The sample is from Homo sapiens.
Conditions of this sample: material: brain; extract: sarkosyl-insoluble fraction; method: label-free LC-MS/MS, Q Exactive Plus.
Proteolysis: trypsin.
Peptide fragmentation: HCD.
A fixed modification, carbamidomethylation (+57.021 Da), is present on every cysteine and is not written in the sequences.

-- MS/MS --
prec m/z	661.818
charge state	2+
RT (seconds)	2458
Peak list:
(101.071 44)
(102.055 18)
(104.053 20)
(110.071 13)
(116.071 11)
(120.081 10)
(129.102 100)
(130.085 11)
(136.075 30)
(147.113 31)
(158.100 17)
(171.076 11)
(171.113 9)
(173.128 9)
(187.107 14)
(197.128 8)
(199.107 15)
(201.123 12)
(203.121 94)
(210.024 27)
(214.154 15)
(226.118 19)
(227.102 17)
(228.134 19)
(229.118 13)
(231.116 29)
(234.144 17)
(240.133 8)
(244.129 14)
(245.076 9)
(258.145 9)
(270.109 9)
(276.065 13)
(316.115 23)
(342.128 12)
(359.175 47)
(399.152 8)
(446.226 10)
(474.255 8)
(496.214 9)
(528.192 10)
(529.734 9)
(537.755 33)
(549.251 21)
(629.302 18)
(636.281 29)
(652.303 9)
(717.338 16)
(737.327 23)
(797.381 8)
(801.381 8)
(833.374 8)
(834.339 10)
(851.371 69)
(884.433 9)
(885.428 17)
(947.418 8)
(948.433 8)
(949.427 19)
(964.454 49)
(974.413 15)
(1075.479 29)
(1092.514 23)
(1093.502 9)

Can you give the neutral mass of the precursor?
Neutral mass: 1321.621 Da; formula: (m/z − 1.00728) × 2.

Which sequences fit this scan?
MVQINTSGEESK
Certainty: 99%
Other possibilities: nothing close

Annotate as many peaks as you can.
* 147.11 = y1
* 234.14 = y2
* 549.25 = y5
* 636.28 = y6
* 737.33 = y7
* 851.37 = y8
* 964.45 = y9
* 1092.51 = y10
* 231.12 = b2
* 359.18 = b3
* 129.10 = y1-H2O
* 130.09 = y1-NH3
* 834.34 = y8-NH3
* 1075.48 = y10-NH3
* 537.76 = y10-H2O^2
* 203.12 = a2
* 228.13 = internal VQ
* 316.12 = internal GEE
* 101.07 = imm(Q)
* 102.06 = imm(E)
* 104.05 = imm(M)